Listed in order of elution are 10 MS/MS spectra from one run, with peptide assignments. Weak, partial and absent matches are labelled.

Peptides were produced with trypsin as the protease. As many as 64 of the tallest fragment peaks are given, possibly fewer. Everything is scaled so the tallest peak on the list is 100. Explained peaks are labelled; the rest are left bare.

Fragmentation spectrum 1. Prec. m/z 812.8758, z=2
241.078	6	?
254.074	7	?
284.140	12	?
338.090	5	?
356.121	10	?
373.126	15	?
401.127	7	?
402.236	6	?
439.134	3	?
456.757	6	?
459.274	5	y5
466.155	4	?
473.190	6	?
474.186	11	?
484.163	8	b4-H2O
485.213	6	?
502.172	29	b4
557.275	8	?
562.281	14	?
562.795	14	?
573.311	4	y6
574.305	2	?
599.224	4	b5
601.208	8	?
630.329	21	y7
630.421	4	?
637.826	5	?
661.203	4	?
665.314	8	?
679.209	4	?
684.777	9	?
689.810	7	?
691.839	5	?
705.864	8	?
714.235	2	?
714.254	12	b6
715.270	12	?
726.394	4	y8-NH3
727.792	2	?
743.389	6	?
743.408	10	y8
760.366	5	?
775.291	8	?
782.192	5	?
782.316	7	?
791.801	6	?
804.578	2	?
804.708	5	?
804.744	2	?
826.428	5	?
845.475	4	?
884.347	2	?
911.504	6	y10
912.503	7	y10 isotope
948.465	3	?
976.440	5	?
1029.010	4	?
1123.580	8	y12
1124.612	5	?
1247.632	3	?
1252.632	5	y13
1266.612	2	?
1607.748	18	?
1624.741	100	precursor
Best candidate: EDQEPDPALGNGGLGR
How sure: 0.99
Alternative assignments: -

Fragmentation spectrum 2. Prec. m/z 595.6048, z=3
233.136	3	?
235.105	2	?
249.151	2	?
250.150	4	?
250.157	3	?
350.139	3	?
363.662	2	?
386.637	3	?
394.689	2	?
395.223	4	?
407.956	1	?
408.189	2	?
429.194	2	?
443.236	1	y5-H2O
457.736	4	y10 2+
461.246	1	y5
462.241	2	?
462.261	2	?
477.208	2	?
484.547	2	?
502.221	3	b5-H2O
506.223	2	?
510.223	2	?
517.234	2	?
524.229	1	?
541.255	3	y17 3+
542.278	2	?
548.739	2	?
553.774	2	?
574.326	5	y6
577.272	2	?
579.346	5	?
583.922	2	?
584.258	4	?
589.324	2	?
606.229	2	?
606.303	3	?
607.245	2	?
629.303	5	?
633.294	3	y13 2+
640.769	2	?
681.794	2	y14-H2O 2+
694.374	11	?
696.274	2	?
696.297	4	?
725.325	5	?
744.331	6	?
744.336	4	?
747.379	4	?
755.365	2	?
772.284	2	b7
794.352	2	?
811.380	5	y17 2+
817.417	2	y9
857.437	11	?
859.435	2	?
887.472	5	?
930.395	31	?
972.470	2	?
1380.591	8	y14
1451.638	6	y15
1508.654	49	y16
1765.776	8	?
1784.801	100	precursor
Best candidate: YIGADVDVPAGDIGTGAR, carrying a calcium ion in place of two protons (+37.947 Da) at an undetermined site
How sure: 0.90
Alternative assignments: -

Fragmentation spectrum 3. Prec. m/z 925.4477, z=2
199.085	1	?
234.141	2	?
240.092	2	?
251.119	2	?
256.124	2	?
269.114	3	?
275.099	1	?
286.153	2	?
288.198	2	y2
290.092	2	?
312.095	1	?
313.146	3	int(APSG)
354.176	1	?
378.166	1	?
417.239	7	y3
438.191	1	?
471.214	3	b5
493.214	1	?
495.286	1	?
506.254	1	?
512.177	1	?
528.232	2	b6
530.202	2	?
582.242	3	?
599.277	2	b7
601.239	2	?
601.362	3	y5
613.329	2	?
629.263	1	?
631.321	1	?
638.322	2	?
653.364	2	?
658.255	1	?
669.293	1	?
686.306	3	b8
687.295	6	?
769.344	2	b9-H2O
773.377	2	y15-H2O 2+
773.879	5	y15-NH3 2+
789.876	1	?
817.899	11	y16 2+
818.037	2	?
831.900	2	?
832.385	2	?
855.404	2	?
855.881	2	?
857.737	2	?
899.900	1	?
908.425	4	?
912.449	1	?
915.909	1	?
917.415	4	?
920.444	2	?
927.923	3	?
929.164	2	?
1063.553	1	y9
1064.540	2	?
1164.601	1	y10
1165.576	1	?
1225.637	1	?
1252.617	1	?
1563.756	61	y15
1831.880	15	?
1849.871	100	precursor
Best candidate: [Carbamidomethyl]-GTAPSGASTGEFEALELR
How sure: 0.75
Alternative assignments: -

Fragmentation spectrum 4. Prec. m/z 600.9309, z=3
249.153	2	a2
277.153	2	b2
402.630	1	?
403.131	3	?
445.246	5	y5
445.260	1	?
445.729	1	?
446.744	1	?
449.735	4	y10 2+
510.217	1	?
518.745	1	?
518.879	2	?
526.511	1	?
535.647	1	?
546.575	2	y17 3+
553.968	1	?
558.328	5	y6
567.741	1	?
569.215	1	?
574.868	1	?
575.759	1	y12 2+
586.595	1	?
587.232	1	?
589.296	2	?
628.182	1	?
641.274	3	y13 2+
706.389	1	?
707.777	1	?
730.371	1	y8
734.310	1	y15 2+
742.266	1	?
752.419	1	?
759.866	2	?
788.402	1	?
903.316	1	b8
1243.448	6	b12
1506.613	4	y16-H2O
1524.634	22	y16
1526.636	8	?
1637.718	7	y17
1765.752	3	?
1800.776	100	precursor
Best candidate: YIGADMDVPAGDIGVGGR and a calcium ion in place of two protons (+37.947 Da), position not fixed by the fragments
How sure: 0.90
Alternative assignments: -

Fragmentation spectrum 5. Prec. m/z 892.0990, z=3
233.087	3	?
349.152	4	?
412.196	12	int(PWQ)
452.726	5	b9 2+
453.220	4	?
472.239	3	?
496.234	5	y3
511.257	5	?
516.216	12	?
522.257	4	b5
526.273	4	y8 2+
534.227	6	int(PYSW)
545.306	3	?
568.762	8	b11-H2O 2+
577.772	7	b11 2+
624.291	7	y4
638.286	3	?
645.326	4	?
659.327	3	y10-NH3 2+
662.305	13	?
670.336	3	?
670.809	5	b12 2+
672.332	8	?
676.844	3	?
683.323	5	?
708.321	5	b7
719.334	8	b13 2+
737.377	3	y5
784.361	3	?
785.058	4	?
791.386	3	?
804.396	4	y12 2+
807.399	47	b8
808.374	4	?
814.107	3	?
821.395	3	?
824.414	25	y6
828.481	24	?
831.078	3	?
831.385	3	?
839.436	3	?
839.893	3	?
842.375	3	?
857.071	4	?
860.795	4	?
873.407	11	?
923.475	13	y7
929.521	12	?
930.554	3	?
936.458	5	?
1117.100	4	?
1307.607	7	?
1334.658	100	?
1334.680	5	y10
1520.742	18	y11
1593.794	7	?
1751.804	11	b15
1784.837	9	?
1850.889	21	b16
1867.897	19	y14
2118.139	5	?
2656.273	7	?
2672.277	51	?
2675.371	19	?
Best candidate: VVHGEDAVPYSWPWQVSLQYE[Carbamidomethyl]K
How sure: 0.70
Alternative assignments: -

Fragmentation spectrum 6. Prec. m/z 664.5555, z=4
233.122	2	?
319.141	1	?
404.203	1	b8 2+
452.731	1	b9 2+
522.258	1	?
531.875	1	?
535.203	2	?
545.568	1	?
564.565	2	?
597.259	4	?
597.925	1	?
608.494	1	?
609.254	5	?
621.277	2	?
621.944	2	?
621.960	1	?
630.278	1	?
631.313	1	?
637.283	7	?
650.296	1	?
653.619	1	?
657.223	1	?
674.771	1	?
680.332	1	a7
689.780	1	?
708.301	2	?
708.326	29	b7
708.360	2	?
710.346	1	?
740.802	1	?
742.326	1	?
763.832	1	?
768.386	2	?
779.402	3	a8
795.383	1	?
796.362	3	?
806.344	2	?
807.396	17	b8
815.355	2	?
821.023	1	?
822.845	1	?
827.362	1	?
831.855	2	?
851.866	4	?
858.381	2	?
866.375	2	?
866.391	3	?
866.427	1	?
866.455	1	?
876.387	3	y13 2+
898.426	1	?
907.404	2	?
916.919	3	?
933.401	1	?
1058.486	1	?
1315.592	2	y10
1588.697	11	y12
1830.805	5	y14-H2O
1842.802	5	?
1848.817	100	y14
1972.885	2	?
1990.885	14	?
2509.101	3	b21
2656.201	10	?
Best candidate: VVHGEDAVPYSWPWQVSLQYEK + a calcium ion in place of two protons (+37.947 Da) (site open)
How sure: 0.40
Alternative assignments: -

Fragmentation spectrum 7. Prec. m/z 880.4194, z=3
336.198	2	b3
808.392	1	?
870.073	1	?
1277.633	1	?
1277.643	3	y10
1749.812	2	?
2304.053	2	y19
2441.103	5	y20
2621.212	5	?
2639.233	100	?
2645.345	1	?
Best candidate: VVHGEDAVPYSWPWQVSLQYEK + a sodium ion in place of a proton (+21.982 Da) (site open)
How sure: 0.40
Alternative assignments: -

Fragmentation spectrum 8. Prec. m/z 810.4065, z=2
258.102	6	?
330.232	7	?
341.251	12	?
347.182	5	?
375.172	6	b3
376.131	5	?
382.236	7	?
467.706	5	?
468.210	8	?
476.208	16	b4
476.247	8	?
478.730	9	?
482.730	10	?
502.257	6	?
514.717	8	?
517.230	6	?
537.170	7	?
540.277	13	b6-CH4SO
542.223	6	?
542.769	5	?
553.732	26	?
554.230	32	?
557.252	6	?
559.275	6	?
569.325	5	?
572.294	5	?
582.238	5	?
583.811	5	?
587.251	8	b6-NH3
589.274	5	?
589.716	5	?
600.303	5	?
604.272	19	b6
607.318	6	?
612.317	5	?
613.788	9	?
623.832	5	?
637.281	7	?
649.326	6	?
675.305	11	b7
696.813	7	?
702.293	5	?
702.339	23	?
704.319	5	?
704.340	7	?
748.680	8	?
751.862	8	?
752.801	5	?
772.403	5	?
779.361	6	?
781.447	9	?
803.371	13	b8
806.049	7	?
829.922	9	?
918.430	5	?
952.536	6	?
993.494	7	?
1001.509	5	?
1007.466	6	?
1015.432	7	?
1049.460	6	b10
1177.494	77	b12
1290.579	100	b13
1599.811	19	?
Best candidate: NM[Oxidation]ITGAAQMDGAILVV
How sure: 0.99
Alternative assignments: -

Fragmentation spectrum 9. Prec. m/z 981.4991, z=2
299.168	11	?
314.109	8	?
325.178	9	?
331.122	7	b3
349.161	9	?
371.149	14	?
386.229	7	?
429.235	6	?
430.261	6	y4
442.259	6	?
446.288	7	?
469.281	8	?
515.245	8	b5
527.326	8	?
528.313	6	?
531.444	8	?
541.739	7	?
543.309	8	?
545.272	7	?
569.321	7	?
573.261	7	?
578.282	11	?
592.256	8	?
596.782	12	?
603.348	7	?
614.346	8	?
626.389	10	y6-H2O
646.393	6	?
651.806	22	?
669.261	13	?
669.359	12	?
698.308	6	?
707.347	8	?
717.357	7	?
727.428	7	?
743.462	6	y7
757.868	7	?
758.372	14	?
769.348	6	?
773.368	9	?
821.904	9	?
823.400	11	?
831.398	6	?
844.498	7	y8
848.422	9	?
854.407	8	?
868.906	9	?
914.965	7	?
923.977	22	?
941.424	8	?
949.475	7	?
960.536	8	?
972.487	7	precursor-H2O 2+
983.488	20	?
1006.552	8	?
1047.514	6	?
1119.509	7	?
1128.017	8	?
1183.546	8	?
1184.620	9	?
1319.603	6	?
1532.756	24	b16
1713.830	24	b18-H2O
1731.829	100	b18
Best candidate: TNDIAGDGTTTATVLTQAIV
How sure: 0.65
Alternative assignments: -

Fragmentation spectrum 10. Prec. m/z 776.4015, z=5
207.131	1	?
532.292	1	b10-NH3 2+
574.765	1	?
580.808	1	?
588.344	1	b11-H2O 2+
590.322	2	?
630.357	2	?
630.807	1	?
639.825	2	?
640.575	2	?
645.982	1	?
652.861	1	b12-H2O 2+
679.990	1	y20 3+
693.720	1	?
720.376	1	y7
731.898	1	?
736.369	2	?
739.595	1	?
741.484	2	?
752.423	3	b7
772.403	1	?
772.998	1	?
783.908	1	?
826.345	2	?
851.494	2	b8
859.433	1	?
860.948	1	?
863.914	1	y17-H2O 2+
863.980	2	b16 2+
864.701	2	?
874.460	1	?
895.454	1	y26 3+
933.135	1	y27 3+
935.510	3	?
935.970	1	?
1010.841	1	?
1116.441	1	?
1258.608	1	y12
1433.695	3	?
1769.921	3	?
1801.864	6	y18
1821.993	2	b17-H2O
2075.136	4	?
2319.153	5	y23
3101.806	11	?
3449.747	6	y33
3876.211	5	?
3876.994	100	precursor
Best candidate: DALKPNLVQTLEHVPAIVHGGPFANIAHGC[Carbamidomethyl]NSVTATK selected as M+1
How sure: 0.80
Alternative assignments: DALKPNLVQ[Deamidated]TLEHVPAIVHGGPFANIAHGC[Carbamidomethyl]NSVTATK 0.10